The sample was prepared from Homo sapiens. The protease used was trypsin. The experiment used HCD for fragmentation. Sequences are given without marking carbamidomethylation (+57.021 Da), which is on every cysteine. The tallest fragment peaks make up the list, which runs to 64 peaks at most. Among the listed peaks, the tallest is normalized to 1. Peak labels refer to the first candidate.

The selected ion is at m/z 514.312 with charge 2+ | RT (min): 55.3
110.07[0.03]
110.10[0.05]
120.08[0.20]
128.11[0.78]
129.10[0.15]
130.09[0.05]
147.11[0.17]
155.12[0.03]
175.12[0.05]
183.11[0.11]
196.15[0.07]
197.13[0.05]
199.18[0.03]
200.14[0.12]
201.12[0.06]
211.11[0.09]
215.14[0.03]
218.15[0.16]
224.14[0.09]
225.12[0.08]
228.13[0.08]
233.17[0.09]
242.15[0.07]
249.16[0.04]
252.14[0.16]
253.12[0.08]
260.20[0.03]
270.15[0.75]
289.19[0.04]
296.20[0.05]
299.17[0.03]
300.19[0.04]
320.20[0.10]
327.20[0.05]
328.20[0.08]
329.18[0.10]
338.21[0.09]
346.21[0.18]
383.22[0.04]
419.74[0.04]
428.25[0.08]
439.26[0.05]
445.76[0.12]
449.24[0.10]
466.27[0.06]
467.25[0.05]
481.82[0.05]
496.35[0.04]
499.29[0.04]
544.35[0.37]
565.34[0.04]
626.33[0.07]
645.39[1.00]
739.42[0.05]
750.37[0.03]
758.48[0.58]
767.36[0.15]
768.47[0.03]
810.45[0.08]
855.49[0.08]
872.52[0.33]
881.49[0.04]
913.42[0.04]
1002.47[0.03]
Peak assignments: 147.11 is y1 +K | 218.15 is y2 +A | 346.21 is y3 +Q | 544.35 is y5 +VV | 645.39 is y6 +T | 758.48 is y7 +I | 872.52 is y8 +N | 270.15 is b2 +[Acetyl]-LN | 129.10 is y1-H2O | 130.09 is y1-NH3 | 200.14 is y2-H2O | 201.12 is y2-NH3 | 328.20 is y3-H2O | 329.18 is y3-NH3 | 428.25 is y4-NH3 | 855.49 is y8-NH3 | 252.14 is b2-H2O | 253.12 is b2-NH3 | 466.27 is b4-H2O | 467.25 is b4-NH3 | 565.34 is b5-H2O | 128.11 is a1 | 242.15 is a2 | 197.13 is int IT-H2O | 215.14 is int IT | 228.13 is int NI | 299.17 is int VQA | 300.19 is int TVV | 327.20 is int VVQ
Assignment: [Acetyl]-LNITVVQAK
Estimated confidence: firm, 99%
PTMs: acetylation on the N-terminus; Calculated monoisotopic mass: 1026.6073 Da